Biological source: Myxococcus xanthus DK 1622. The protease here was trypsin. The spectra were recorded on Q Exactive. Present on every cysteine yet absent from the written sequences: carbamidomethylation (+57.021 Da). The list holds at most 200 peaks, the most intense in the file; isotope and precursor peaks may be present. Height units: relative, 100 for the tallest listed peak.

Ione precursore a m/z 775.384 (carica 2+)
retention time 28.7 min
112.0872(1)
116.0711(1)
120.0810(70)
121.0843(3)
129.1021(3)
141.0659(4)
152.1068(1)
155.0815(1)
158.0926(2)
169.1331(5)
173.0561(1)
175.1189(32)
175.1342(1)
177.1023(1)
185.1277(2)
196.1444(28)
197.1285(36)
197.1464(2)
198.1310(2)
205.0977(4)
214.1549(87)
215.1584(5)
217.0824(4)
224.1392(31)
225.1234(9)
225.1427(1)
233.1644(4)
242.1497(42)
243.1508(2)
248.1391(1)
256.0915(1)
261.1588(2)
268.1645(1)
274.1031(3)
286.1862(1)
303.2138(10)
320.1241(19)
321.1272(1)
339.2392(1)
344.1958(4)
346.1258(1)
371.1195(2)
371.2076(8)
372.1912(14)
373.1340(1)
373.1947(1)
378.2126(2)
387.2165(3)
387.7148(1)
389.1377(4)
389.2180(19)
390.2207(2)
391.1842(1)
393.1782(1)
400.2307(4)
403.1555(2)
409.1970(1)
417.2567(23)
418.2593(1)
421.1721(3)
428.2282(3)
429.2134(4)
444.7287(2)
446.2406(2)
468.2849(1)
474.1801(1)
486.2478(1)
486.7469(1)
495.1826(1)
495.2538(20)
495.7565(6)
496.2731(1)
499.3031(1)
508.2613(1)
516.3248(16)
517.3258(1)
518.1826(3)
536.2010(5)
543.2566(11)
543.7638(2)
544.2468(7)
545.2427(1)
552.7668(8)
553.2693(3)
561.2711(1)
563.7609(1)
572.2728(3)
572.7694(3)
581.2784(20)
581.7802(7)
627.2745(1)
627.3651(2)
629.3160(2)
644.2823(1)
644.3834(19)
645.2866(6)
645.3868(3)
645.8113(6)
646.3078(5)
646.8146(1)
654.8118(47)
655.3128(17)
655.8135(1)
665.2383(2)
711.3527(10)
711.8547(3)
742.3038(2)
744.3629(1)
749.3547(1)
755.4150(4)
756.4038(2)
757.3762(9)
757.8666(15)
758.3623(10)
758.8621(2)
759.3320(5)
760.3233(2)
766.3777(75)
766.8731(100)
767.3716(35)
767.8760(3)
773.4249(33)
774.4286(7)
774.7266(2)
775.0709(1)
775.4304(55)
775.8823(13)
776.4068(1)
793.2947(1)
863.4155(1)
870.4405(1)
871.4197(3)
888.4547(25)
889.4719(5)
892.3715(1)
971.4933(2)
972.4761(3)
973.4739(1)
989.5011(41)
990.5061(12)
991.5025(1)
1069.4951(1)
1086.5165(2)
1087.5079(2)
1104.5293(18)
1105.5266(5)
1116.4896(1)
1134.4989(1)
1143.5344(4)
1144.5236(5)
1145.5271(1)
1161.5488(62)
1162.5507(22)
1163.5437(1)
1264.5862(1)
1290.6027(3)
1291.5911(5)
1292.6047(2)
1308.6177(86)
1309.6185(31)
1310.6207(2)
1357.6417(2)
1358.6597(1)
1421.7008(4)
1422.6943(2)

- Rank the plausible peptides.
  QLFGDTDEQVNKR - 0.99

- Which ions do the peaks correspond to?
  112.0872 = immonium R-17 | 120.0810 = immonium F | 121.0843 = immonium F isotope | 158.0926 = y(1)-17 | 173.0561 = int. GD | 175.1189 = y(1) | 177.1023 = int. FG-28 | 205.0977 = int. FG | 214.1549 = a(2) | 215.1584 = a(2) isotope | 217.0824 = int. DT | 224.1392 = b(2)-18 | 225.1234 = b(2)-17 | 225.1427 = b(2)-18 isotope | 233.1644 = int. LF-28 | 242.1497 = b(2) | 243.1508 = b(2) isotope | 256.0915 = int. GDT-18 | 261.1588 = int. LF | 274.1031 = int. GDT | 286.1862 = y(2)-17 | 303.2138 = y(2) | 320.1241 = int. FGD | 321.1272 = int. FGD isotope | 346.1258 = int. TDE | 371.2076 = b(3)-18 | 372.1912 = b(3)-17 | 373.1340 = int. DEQ | 373.1947 = b(3)-17 isotope | 378.2126 = y(6)-18^2 | 387.2165 = y(6)^2 | 387.7148 = y(6)^2 isotope | 389.2180 = b(3) | 390.2207 = b(3) isotope | 400.2307 = y(3)-17 | 417.2567 = y(3) | 418.2593 = y(3) isotope | 421.1721 = int. FGDT | 428.2282 = b(4)-18 | 429.2134 = b(4)-17 | 444.7287 = y(7)^2 | 446.2406 = b(4) | 474.1801 = int. TDEQ | 486.2478 = y(8)-18^2 | 486.7469 = y(8)-18^2 isotope | 495.2538 = y(8)^2 | 495.7565 = y(8)^2 isotope | 499.3031 = y(4)-17 | 516.3248 = y(4) | 517.3258 = y(4) isotope | 543.2566 = b(5)-18 | 552.7668 = y(9)^2 | 553.2693 = y(9)^2 isotope | 561.2711 = b(5) | 572.2728 = y(10)-18^2 | 572.7694 = y(10)-18^2 isotope | 581.2784 = y(10)^2 | 581.7802 = y(10)^2 isotope | 644.3834 = y(5) | 645.2866 = b(6)-17 | 645.3868 = y(5) isotope | 645.8113 = y(11)-18^2 | 646.3078 = y(11)-18^2 isotope | 646.8146 = y(11)-18^2 2nd isotope | 654.8118 = y(11)^2 | 655.3128 = y(11)^2 isotope | 655.8135 = y(11)^2 2nd isotope | 711.3527 = y(12)^2 | 711.8547 = y(12)^2 isotope | 755.4150 = y(6)-18 | 756.4038 = y(6)-17 | 759.3320 = b(7)-18 | 766.3777 = p-18^2 | 766.8731 = p-17^2 | 767.3716 = p-17^2 isotope | 767.8760 = p-17^2 2nd isotope | 773.4249 = y(6) | 774.4286 = y(6) isotope | 870.4405 = y(7)-18 | 871.4197 = y(7)-17 | 888.4547 = y(7) | 971.4933 = y(8)-18 | 972.4761 = y(8)-17 | 973.4739 = y(8)-17 isotope | 989.5011 = y(8) | 990.5061 = y(8) isotope | 991.5025 = y(8) 2nd isotope | 1086.5165 = y(9)-18 | 1087.5079 = y(9)-17 | 1104.5293 = y(9) | 1105.5266 = y(9) isotope | 1116.4896 = b(10)-17 | 1143.5344 = y(10)-18 | 1144.5236 = y(10)-17 | 1145.5271 = y(10)-17 isotope | 1161.5488 = y(10) | 1162.5507 = y(10) isotope | 1290.6027 = y(11)-18 | 1291.5911 = y(11)-17 | 1292.6047 = y(11)-17 isotope | 1308.6177 = y(11) | 1309.6185 = y(11) isotope | 1310.6207 = y(11) 2nd isotope | 1357.6417 = b(12)-18 | 1421.7008 = y(12) | 1422.6943 = y(12) isotope